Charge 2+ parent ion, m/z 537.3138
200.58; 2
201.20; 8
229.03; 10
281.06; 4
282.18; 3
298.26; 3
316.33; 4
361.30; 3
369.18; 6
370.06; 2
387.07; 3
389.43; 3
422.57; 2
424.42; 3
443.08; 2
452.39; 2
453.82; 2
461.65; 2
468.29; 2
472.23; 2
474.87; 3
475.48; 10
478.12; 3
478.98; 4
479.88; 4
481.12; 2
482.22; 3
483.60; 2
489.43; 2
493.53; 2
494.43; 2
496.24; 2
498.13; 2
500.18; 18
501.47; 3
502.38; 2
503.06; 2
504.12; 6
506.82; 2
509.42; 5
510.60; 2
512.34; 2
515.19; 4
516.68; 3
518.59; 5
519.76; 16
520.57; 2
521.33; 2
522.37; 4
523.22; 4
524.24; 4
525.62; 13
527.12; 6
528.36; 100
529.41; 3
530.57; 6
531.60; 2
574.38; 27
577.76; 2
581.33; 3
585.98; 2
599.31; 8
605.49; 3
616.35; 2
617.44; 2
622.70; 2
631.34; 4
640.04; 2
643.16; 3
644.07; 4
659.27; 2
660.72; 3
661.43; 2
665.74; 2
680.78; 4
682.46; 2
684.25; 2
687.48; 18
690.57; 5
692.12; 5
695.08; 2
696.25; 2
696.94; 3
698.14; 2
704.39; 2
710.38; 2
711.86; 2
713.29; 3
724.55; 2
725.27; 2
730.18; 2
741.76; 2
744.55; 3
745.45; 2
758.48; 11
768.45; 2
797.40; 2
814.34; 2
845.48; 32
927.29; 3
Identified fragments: y(3) at 361.30; y(5) at 574.38; y(6) at 687.48; y(7) at 758.48; y(8) at 845.48; b(2) at 229.03; b(5) at 500.18; b(6) at 599.31; b(7) at 713.29; b(8) at 814.34; b(4)-18 at 369.18; b(5)-18 at 482.22; b(6)-18 at 581.33; a(2) at 201.20; p-18^2 at 528.36; b(4)-18 iso1 at 370.06
Peptide call: DLSALVNTLK
Conf.: 0.99
Next best: none in contention
Mods: none | Formula: C47H84N12O16 | Calculated mass: 1072.6128 Da | Share of listed intensity explained: 49% | Bonds covered: 7 of 9 | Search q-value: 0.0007 | Measured neutral mass: 1072.613 Da

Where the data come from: Species in the dataset: Bathymodiolus thermophilus and Bathymodiolus azoricus. Sample conditions: material: gill tissue. Digested with trypsin. Fragment masses are of low resolution, good to about 0.5 m/z.